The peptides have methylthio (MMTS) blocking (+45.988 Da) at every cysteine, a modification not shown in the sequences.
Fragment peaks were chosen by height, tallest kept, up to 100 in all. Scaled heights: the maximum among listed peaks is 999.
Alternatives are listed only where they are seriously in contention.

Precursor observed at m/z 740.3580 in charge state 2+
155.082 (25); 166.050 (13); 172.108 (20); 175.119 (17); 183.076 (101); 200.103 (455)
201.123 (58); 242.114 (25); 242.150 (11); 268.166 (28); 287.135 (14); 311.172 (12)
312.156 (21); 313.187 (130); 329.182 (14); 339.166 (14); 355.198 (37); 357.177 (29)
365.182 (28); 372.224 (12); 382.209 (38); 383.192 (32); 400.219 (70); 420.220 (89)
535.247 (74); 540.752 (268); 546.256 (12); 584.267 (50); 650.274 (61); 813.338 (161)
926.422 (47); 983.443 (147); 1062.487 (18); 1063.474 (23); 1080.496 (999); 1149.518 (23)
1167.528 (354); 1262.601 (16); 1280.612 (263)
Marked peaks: 1080.496 (y10), 200.103 (b2), 1167.528 (y11), 540.752 (y10 2+), 1280.612 (y12), 813.338 (y7), 983.443 (y9), 313.187 (b3), 183.076 (b2-NH3), 420.220 (y4), 535.247 (y5), 400.219 (b4), 650.274 (y6), 201.123 (internal LS), 584.267 (y11 2+), 926.422 (y8), 382.209 (b4-H2O), 355.198 (internal LSPG), 383.192 (b4-NH3), 268.166 (internal PGL), 242.114 (internal SPG), 155.082 (internal PG), 1063.474 (y10-NH3), 1149.518 (y11-H2O), 172.108 (a2), 1062.487 (y10-H2O), 175.119 (y1), 1262.601 (y12-H2O), 329.182 (internal QLS), 372.224 (a4), 546.256 (internal PGLYD), 311.172 (internal QLS-H2O), 242.150 (internal QL)
Candidate peptides:
1) AQLSPGLYDDSSAR (confidence 0.99)
PTMs: none | Elemental formula: C62H98N18O24 | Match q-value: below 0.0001 | Protein: Nuclear receptor corepressor 1 (Ncor1, Q60974) | Protein positions: 1478-1491 | Taxon: Mus musculus | Order not fixed by the main ion series: A1-Q2, S11-A13

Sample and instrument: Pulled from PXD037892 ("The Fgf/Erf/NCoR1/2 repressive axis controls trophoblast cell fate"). The sample is from Mus musculus. Sample conditions: strain: TSGFP trophoblast stem cell line; material: trophoblast stem cells; genotype: Tbl1x-3xFlag overexpression; treatment: PD0325901; dose: 3 µM; extract: anti-FLAG co-immunoprecipitation of nuclear extract, on-bead digest; method: Orbitrap Fusion Lumos. The protease here was trypsin. MS2 fragmentation method: HCD.